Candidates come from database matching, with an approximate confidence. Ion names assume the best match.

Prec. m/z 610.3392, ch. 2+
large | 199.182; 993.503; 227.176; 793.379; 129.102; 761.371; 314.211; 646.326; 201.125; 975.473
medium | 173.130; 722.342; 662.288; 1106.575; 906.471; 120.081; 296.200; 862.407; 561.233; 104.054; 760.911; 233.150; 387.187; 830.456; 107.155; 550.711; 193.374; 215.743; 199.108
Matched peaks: 233.150 (y2), 722.342 (y6), 793.379 (y7), 906.471 (y8), 993.503 (y9), 1106.575 (y10), 227.176 (b2), 314.211 (b3), 975.473 (y9-H2O), 296.200 (b3-H2O), 199.182 (a2), 173.130 (int LS-CO), 201.125 (int LS), 387.187 (int SLAD), 104.054 (immonium M)
Peptide: ILSLADKMDTL (high)
Mods: none
Explained intensity: 70%
Protein match: Glycine--tRNA ligase beta subunit (glyS, A0A1M6A5V4)
Precursor neutral mass: 1218.664 Da
Order not shown by the fragments: D6-D9, T10-L11

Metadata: This sample is of Desulfofundulus sp. TPOSR origin. The enzyme used for digestion was trypsin. The instrument in this experiment was Orbitrap Exploris 480; ions were fragmented by HCD.